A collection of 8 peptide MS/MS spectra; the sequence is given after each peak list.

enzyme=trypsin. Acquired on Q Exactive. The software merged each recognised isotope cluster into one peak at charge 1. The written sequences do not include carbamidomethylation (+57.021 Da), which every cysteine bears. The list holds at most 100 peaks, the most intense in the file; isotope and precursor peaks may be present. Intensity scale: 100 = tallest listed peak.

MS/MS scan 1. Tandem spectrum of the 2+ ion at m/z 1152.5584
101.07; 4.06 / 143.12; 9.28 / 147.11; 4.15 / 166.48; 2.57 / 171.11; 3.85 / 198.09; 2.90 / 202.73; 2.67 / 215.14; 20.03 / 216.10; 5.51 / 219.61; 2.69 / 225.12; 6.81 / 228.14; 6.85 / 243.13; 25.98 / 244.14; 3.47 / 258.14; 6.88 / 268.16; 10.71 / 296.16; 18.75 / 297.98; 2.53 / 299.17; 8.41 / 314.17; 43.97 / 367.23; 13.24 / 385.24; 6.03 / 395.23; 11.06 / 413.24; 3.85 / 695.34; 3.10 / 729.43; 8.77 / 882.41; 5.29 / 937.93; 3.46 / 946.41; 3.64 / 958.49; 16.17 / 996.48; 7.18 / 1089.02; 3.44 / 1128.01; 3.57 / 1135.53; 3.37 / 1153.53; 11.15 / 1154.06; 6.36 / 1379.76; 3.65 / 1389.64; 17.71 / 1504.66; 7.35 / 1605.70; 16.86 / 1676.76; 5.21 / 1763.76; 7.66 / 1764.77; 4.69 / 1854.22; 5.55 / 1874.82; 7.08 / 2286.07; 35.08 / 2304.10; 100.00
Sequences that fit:
1) ELAVQSATDTNTDNDRANLQK - highly likely, 90%
Mods: none
Formula: C92H154N30O39
Bond coverage: 9 of 20
Order not fixed by the main ion series: E1-L2, A7-D9, T10-D13, N14-D15, R16-Q20
Peak identities: 101.07 -> imm. Q; 147.11 -> y1; 215.14 -> a2; 225.12 -> b2-H2O; 243.13 -> b2; 244.14 -> b2 isotope; 258.14 -> y2-NH3; 296.16 -> b3-H2O; 299.17 -> int. AVQ; 314.17 -> b3; 385.24 -> a4; 395.23 -> b4-H2O; 413.24 -> b4; 695.34 -> y12++; 729.43 -> y6; 882.41 -> y16++; 937.93 -> y17-NH3++; 958.49 -> y8; 1389.64 -> y12; 1676.76 -> y15; 1874.82 -> y17-NH3; 2304.10 -> precursor

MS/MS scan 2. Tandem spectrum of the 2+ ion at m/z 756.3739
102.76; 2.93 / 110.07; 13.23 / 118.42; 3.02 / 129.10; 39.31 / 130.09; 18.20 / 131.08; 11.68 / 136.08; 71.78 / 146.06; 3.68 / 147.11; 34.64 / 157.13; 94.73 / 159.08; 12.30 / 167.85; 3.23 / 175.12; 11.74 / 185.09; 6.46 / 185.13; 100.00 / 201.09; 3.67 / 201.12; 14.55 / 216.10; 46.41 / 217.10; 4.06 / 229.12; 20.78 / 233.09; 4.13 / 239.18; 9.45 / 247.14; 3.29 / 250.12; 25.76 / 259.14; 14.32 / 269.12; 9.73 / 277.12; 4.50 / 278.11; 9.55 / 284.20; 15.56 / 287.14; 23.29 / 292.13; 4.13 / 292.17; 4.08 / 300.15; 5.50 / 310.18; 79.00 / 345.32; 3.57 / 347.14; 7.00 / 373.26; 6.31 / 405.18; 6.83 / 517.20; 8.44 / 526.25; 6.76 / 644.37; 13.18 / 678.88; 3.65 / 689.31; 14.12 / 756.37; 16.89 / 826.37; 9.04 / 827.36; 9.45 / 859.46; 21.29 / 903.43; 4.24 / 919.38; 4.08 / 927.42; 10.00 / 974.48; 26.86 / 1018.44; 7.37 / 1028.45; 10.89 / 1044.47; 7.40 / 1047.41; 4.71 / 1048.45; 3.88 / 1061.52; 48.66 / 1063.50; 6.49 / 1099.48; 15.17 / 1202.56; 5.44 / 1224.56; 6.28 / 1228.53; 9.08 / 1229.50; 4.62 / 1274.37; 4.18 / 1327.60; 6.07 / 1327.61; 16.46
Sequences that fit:
1) AIVEATTHYTDYK - almost certain, 99%
Mods: none
Formula: C68H102N16O23
Bond coverage: 10 of 12
Order not fixed by the main ion series: A1-I2, T10-D11
Peak identities: 110.07 -> imm. H; 129.10 -> y1-H2O; 130.09 -> y1-NH3; 136.08 -> imm. Y; 147.11 -> y1; 157.13 -> a2; 185.13 -> b2; 201.12 -> int. VE-CO; 229.12 -> int. VE; 284.20 -> b3; 292.17 -> y2-H2O; 300.15 -> int. VEA; 310.18 -> y2; 405.18 -> y6-NH3++; 517.20 -> int. HYTD; 526.25 -> y4; 689.31 -> y5; 756.37 -> precursor++; 826.37 -> y6; 827.36 -> y6 isotope; 927.42 -> y7; 1028.45 -> y8; 1099.48 -> y9; 1202.56 -> b11; 1228.53 -> y10; 1327.61 -> y11

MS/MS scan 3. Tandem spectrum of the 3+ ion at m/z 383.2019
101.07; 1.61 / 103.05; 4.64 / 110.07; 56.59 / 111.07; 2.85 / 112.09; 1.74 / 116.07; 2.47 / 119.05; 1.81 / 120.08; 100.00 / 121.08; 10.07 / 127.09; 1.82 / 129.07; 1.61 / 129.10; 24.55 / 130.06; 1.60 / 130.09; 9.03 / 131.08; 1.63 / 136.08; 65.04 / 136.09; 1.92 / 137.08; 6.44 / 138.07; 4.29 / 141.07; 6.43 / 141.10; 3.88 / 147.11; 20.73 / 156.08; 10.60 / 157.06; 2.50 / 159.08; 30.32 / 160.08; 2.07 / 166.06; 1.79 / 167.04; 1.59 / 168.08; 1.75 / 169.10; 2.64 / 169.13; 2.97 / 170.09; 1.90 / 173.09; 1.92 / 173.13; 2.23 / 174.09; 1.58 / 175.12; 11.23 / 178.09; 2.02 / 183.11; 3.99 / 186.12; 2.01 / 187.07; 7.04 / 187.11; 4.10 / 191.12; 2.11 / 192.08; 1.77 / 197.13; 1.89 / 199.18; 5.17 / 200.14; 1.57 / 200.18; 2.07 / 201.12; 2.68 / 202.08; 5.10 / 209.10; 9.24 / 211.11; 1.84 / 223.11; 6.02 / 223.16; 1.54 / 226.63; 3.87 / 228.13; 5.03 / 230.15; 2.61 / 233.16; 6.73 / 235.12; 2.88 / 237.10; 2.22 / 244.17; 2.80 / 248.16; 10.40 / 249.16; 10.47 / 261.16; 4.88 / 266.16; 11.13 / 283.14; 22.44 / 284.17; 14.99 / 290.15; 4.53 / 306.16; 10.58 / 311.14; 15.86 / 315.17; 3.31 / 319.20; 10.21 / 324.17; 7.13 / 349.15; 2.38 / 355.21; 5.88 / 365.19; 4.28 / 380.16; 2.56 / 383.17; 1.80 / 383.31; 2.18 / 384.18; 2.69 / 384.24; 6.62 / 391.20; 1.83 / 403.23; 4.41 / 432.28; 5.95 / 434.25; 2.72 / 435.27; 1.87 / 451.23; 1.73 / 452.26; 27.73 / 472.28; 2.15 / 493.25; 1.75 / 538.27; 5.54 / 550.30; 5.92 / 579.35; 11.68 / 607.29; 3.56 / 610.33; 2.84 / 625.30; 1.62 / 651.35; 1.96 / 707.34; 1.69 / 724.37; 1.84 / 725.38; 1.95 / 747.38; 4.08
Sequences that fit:
1) FYLNSAPAHK - almost certain, 99%
Mods: none
Formula: C54H78N14O14
Bond coverage: 8 of 9
Order not fixed by the main ion series: F1-Y2
Peak identities: 110.07 -> imm. H; 111.07 -> imm. H isotope; 120.08 -> imm. F; 121.08 -> imm. F isotope; 129.10 -> y1-H2O; 130.09 -> y1-NH3; 131.08 -> int. SA-CO; 136.08 -> imm. Y; 137.08 -> imm. Y isotope; 141.07 -> int. SA-H2O; 141.10 -> int. AP-CO; 147.11 -> y1; 159.08 -> int. SA; 160.08 -> int. SA isotope; 169.10 -> int. AP; 174.09 -> int. NS-CO; 200.14 -> int. LN-CO; 202.08 -> int. NS; 209.10 -> int. AH; 226.63 -> y4++; 228.13 -> int. LN; 266.16 -> y2-H2O; 283.14 -> a2; 284.17 -> y2; 306.16 -> int. PAH; 311.14 -> b2; 315.17 -> int. LNS; 355.21 -> y3; 391.20 -> int. YLN; 434.25 -> y4-H2O; 452.26 -> y4; 538.27 -> b4; 607.29 -> b5-H2O; 610.33 -> y6; 625.30 -> b5; 707.34 -> y7-NH3; 724.37 -> y7

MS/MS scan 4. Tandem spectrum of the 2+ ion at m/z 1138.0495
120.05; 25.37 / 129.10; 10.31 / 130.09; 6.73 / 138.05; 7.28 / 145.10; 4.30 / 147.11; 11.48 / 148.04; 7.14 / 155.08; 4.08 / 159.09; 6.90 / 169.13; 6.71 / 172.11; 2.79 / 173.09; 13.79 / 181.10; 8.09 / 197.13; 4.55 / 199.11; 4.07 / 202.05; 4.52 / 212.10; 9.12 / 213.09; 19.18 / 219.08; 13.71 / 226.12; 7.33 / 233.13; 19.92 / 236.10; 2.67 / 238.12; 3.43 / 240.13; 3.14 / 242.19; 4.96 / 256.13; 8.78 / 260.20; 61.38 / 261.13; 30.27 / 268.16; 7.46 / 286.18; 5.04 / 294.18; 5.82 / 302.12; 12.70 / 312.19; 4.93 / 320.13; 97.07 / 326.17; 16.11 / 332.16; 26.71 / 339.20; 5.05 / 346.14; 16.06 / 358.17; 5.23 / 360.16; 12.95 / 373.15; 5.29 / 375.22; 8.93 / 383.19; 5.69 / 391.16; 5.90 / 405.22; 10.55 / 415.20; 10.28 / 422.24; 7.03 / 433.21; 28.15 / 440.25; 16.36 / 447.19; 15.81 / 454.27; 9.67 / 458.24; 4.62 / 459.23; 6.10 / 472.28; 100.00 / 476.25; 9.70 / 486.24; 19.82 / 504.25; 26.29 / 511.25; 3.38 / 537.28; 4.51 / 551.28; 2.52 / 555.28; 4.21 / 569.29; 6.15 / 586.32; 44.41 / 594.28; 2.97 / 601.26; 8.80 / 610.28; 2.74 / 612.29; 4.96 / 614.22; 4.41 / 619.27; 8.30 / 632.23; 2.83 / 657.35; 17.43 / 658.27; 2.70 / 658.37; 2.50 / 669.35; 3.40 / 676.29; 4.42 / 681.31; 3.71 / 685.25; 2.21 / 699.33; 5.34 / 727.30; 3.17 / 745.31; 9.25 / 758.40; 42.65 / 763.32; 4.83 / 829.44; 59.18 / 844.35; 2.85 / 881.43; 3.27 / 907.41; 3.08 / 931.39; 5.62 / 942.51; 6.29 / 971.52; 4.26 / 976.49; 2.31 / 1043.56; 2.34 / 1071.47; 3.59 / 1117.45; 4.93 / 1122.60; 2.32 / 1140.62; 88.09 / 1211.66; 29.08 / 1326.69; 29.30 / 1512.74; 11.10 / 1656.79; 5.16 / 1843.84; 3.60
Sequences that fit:
1) TAM(ox)LADGSWDAPTIATANPDLK - almost certain, 99%
Mods: oxidation on M3
Formula: C98H155N25O35S
Bond coverage: 20 of 21
Order not fixed by the main ion series: T1-A2
Peak identities: 129.10 -> y1-H2O; 130.09 -> y1-NH3; 145.10 -> a2; 147.11 -> y1; 155.08 -> b2-H2O; 159.09 -> imm. W; 173.09 -> b2; 181.10 -> int. PT-H2O; 199.11 -> int. PT; 212.10 -> int. NP; 213.09 -> int. PD; 219.08 -> int. AM(ox); 233.13 -> int. M(ox)L-CO; 242.19 -> y2-H2O; 256.13 -> b3-CH4SO; 260.20 -> y2; 261.13 -> int. M(ox)L; 268.16 -> int. TIA-H2O; 286.18 -> int. TIA; 294.18 -> int. PTI-H2O; 302.12 -> b3-H2O; 312.19 -> int. PTI; 320.13 -> b3; 326.17 -> int. PDL; 332.16 -> int. AM(ox)L; 373.15 -> int. WDA; 375.22 -> y3; 405.22 -> a4; 415.20 -> b4-H2O; 433.21 -> b4; 447.19 -> int. M(ox)LAD; 454.27 -> y4-H2O; 472.28 -> y4; 476.25 -> a5; 486.24 -> b5-H2O; 504.25 -> b5; 569.29 -> y5-NH3; 586.32 -> y5; 601.26 -> b6-H2O; 612.29 -> b7-CH4SO; 619.27 -> b6; 657.35 -> y6; 676.29 -> b7; 699.33 -> b8-CH4SO; 745.31 -> b8-H2O; 758.40 -> y7; 763.32 -> b8; 829.44 -> y8; 931.39 -> b9-H2O; 942.51 -> y9; 1043.56 -> y10; 1071.47 -> b11-CH4SO; 1117.45 -> b11-H2O; 1122.60 -> y11-H2O; 1140.62 -> y11; 1211.66 -> y12; 1326.69 -> y13

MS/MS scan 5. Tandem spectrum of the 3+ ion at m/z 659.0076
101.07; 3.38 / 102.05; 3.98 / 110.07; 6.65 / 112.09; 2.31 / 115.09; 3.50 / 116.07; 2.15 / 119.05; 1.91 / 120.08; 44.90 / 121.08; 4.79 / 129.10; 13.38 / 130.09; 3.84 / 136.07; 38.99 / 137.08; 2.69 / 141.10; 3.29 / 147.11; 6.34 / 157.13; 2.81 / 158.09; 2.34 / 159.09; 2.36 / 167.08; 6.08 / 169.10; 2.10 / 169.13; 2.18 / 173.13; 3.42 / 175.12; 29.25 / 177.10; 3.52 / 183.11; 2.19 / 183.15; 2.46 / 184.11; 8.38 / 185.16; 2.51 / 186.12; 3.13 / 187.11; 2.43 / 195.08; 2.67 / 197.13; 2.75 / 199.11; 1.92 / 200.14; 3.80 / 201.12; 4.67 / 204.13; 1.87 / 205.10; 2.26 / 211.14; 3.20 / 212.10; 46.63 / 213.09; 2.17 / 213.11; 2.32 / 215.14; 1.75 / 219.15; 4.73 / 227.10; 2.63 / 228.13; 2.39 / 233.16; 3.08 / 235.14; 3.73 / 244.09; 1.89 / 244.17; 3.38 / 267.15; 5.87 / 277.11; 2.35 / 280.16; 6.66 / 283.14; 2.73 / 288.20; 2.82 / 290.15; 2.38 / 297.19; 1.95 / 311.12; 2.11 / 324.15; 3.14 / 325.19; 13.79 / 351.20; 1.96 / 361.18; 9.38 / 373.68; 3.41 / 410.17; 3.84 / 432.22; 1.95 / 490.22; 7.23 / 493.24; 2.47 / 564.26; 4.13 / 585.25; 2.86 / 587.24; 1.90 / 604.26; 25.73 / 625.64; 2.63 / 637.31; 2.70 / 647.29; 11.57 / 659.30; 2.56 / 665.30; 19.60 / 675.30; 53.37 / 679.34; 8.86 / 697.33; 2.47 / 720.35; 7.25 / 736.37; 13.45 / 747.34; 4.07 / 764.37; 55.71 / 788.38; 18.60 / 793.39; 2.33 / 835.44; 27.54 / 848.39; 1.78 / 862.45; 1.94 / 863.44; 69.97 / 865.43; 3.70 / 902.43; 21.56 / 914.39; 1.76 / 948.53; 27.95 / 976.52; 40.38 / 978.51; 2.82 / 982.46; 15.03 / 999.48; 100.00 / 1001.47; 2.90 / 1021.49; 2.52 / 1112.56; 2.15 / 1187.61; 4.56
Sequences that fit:
1) RFMETVVLPNIANEADR - almost certain, 99%
Mods: none
Formula: C85H139N25O27S
Bond coverage: 13 of 16
Order not fixed by the main ion series: R1-E4
Peak identities: 102.05 -> imm. E; 112.09 -> imm. R-NH3; 120.08 -> imm. F; 121.08 -> imm. F isotope; 158.09 -> y1-NH3; 173.13 -> int. TV-CO; 175.12 -> y1; 183.11 -> int. TV-H2O; 183.15 -> int. LP-CO; 184.11 -> int. PN-CO; 200.14 -> int. NI-CO; 201.12 -> int. TV; 211.14 -> int. LP; 212.10 -> int. PN; 213.11 -> int. PN isotope; 228.13 -> int. NI; 244.09 -> int. NE; 290.15 -> y2; 324.15 -> b5-H2O++; 325.19 -> int. LPN; 361.18 -> y3; 373.68 -> b6-H2O++; 432.22 -> b7++; 490.22 -> y4; 564.26 -> b4; 587.24 -> y5-NH3; 604.26 -> y5; 637.31 -> a5; 647.29 -> b5-H2O; 665.30 -> b5; 675.30 -> y6; 736.37 -> a6; 747.34 -> b6-NH3; 764.37 -> b6; 788.38 -> y7; 835.44 -> a7; 863.44 -> b7; 902.43 -> y8; 948.53 -> a8; 976.52 -> b8; 982.46 -> y9-NH3; 999.48 -> y9; 1112.56 -> y10; 1187.61 -> b10

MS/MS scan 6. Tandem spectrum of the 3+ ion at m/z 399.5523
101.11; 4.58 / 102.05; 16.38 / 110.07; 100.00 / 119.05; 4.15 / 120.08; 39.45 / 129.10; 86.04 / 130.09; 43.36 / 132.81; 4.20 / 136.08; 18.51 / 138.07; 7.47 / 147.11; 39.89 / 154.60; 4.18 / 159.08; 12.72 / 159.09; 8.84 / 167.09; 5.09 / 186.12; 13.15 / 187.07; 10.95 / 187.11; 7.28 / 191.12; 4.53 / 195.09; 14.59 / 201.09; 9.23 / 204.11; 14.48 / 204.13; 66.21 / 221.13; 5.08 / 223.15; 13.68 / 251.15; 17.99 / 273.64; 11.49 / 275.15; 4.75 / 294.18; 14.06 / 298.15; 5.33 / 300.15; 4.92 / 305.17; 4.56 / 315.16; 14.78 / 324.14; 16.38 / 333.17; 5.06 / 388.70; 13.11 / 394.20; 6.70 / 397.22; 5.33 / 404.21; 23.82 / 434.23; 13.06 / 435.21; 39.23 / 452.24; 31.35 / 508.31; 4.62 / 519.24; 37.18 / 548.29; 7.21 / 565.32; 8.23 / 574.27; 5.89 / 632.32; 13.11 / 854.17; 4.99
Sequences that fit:
1) KWHIIDAEGK - almost certain, 99%
Mods: none
Formula: C55H85N15O15
Bond coverage: 7 of 9
Order not fixed by the main ion series: K1-H3
Peak identities: 101.11 -> a1; 102.05 -> imm. E; 110.07 -> imm. H; 129.10 -> y1-H2O; 130.09 -> y1-NH3; 147.11 -> y1; 159.08 -> int. DA-CO; 159.09 -> imm. W; 167.09 -> y3++; 186.12 -> y2-H2O; 187.07 -> int. DA; 187.11 -> y2-NH3; 201.09 -> int. AE; 204.13 -> y2; 223.15 -> int. HI-CO; 251.15 -> int. HI; 298.15 -> b2-NH3; 300.15 -> int. IDA; 315.16 -> y3-H2O; 324.14 -> int. WH; 333.17 -> y3; 388.70 -> b6-NH3++; 397.22 -> b6++; 404.21 -> y4; 434.23 -> b3-H2O; 435.21 -> b3-NH3; 452.24 -> b3; 519.24 -> y5; 548.29 -> b4-NH3; 565.32 -> b4; 632.32 -> y6

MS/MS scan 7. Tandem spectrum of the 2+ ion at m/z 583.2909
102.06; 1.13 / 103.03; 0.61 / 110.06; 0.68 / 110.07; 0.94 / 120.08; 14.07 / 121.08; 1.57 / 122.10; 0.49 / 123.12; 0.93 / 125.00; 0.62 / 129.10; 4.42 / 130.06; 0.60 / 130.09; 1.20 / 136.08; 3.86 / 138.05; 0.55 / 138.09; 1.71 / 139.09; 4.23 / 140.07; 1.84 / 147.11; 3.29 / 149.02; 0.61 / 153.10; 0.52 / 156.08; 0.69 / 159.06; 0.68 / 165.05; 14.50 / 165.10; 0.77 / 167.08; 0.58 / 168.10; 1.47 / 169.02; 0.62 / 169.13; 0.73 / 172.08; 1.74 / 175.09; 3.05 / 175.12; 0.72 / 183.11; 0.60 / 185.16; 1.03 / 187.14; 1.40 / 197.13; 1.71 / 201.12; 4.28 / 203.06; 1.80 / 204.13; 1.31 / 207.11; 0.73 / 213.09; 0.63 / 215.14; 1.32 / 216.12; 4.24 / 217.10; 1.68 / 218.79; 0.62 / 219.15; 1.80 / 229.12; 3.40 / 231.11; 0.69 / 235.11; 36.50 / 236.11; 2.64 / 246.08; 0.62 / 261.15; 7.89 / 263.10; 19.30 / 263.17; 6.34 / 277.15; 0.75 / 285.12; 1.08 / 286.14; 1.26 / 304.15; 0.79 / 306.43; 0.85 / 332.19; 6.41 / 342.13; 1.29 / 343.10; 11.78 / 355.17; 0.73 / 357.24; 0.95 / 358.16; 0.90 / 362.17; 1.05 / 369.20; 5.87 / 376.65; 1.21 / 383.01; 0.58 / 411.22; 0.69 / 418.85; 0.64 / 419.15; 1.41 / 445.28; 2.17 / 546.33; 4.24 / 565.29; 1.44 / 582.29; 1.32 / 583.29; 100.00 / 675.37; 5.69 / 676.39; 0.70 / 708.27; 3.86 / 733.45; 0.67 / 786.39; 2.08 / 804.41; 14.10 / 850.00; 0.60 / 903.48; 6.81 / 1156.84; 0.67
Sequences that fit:
1) DFVEETIAGGK - almost certain, 99%
Mods: none
Formula: C51H80N12O19
Bond coverage: 9 of 10
Order not fixed by the main ion series: D1-F2
Peak identities: 102.06 -> imm. E; 120.08 -> imm. F; 121.08 -> imm. F isotope; 129.10 -> y1-H2O; 130.09 -> y1-NH3; 147.11 -> y1; 187.14 -> int. TI-CO; 197.13 -> int. TI-H2O; 201.12 -> int. VE-CO; 204.13 -> y2; 215.14 -> int. TI; 229.12 -> int. VE; 235.11 -> a2; 236.11 -> a2 isotope; 261.15 -> y3; 263.10 -> b2; 332.19 -> y4; 358.16 -> int. VEE; 362.17 -> b3; 445.28 -> y5; 546.33 -> y6; 583.29 -> precursor++; 675.37 -> y7; 786.39 -> y8-H2O; 804.41 -> y8; 903.48 -> y9

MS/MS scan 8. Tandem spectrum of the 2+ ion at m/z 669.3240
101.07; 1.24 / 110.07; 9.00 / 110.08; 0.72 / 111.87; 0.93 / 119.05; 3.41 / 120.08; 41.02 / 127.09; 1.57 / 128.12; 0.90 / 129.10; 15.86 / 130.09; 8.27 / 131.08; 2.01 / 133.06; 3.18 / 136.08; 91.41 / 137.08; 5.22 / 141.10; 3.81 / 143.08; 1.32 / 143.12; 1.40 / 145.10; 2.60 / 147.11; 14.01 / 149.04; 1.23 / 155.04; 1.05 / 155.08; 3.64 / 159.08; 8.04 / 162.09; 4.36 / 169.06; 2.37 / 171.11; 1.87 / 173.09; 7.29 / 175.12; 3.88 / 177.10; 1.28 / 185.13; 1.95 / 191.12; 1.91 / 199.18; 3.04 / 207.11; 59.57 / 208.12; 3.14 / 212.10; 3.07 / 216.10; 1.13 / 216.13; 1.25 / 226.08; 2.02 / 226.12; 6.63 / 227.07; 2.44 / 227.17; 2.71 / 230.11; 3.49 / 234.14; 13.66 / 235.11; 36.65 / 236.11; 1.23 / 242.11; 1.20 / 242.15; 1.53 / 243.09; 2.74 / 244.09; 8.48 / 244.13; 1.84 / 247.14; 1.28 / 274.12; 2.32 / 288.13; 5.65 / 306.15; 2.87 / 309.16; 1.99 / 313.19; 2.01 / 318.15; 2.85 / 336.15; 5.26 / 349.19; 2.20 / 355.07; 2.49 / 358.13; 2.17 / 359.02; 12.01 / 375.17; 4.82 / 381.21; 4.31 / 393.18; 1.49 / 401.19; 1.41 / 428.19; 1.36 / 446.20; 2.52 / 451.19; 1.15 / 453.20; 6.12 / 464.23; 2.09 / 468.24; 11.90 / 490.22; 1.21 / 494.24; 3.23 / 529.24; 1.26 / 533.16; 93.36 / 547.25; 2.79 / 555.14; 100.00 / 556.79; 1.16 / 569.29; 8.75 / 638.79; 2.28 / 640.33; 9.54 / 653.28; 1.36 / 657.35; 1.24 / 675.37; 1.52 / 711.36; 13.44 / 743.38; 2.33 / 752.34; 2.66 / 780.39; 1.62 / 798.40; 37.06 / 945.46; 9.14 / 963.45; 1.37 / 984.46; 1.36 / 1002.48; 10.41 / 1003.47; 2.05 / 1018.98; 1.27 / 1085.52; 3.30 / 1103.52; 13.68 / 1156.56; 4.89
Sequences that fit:
1) YATGFSAATSFSK - almost certain, 99%
Mods: none
Formula: C61H88N14O20
Bond coverage: 11 of 12
Order not fixed by the main ion series: Y1-A2
Peak identities: 120.08 -> imm. F; 129.10 -> y1-H2O; 130.09 -> y1-NH3; 131.08 -> int. TG-CO; 136.08 -> imm. Y; 137.08 -> imm. Y isotope; 143.08 -> int. AA; 145.10 -> int. AT-CO; 147.11 -> y1; 155.08 -> int. AT-H2O; 159.08 -> int. TG; 173.09 -> int. AT; 207.11 -> a2; 208.12 -> a2 isotope; 212.10 -> int. ATG-H2O; 216.13 -> y2-H2O; 226.12 -> int. AAT-H2O; 230.11 -> int. ATG; 234.14 -> y2; 235.11 -> b2; 236.11 -> b2 isotope; 244.13 -> int. AAT; 288.13 -> int. TGF-H2O; 306.15 -> int. TGF; 318.15 -> b3-H2O; 336.15 -> b3; 375.17 -> b4-H2O; 381.21 -> y3; 393.18 -> b4; 464.23 -> y9-H2O++; 468.24 -> y4; 569.29 -> y5; 640.33 -> y6; 711.36 -> y7; 780.39 -> y8-H2O; 798.40 -> y8; 945.46 -> y9; 1002.48 -> y10; 1085.52 -> y11-H2O; 1103.52 -> y11; 1156.56 -> y12-H2O